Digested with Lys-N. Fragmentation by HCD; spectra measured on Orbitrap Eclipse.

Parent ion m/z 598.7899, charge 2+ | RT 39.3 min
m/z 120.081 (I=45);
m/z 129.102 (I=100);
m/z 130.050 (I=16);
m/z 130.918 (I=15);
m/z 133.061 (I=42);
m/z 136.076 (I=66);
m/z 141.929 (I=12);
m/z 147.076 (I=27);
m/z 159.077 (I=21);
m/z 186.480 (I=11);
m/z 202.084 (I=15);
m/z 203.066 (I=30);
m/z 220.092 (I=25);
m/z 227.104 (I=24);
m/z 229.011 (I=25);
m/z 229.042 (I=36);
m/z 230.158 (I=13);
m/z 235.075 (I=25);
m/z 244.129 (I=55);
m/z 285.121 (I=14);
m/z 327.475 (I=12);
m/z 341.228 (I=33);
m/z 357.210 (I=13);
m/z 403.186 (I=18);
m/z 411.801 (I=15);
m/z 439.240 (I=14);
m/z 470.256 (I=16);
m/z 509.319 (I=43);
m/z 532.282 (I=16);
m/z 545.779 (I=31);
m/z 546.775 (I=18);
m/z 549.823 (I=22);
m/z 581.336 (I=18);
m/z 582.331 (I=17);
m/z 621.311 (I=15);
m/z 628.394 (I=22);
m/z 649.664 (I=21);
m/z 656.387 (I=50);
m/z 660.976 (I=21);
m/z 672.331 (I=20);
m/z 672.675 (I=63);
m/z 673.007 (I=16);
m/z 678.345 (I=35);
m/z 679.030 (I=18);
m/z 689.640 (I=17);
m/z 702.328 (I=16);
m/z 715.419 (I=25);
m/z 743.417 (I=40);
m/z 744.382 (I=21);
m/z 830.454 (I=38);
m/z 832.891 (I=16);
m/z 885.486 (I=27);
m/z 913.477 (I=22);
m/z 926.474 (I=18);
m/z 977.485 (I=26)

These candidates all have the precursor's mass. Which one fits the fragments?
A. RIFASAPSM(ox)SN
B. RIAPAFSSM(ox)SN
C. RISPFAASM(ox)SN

B fits best. Matches (b and y ions) = 5 for A, 8 for B and 5 for C.

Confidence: 99%
Matched peaks: 120.08: F immonium; 133.06: y1; 202.08: y2-H2O; 203.07: y2-NH3; 220.09: y2; 341.23: b3; 509.32: b5; 628.39: a6; 656.39: b6; 715.42: a7; 743.42: b7; 830.45: b8; 977.49: b9